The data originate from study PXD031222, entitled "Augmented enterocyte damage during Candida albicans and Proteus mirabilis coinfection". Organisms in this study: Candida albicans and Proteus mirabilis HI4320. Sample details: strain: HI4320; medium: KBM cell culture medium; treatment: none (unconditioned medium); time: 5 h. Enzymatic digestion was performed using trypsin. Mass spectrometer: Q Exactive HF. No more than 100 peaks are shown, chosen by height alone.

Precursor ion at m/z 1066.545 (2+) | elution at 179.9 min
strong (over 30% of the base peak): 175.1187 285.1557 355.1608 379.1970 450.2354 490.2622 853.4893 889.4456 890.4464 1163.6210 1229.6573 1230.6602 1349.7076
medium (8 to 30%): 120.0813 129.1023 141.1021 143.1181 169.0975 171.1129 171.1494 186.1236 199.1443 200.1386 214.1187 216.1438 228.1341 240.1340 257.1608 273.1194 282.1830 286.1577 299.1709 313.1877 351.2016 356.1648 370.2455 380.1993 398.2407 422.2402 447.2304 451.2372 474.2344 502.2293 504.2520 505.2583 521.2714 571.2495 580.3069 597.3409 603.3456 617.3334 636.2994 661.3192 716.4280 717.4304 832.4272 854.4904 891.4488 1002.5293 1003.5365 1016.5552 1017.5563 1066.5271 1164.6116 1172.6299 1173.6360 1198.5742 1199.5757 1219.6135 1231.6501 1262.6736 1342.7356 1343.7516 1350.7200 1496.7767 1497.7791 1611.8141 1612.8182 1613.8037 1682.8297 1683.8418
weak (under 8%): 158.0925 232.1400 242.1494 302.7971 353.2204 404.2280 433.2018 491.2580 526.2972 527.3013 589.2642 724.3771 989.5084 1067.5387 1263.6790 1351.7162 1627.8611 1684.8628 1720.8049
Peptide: [-17.0265]-QGLPAADFSVFYHLISLDR
Confidence in the match: very strong
Modified residues: cyclisation to pyroglutamate on the N-terminus
Protein match: NADH-quinone oxidoreductase subunit C/D (nuoC, B4EZC8)
Precursor neutral mass: 2131.075 Da
Order not shown by the fragments: Q1-P4, S16-D18
Explained peaks: immonium F = 120.0813, internal PA-CO = 141.1021, internal GL-CO = 143.1181, y1-NH3 = 158.0925, internal PA = 169.0975, internal GL = 171.1129, y1 = 175.1187, internal PAA = 240.1340, y2-NH3 = 273.1194, internal LPA = 282.1830, a4 = 351.2016, internal LPAA = 353.2204, internal PAAD = 355.1608, internal PAAD iso1 = 356.1648, b4 = 379.1970, b4 iso1 = 380.1993, a5 = 422.2402, b5-NH3 = 433.2018, b5 = 450.2354, b5 iso1 = 451.2372, y4 = 490.2622, internal PAADF = 502.2293, b6 = 521.2714, internal PAADFS = 589.2642, y5 = 603.3456, b7 = 636.2994, y6 = 716.4280, y6 iso1 = 717.4304, y7 = 853.4893, y7 iso1 = 854.4904, y8 = 1016.5552, y8 iso1 = 1017.5563, y9 = 1163.6210, y10 = 1262.6736, y10 iso1 = 1263.6790, y11 = 1349.7076, y11 iso1 = 1350.7200, y11 iso2 = 1351.7162, y12 = 1496.7767, y12 iso1 = 1497.7791, y13 = 1611.8141, y13 iso1 = 1612.8182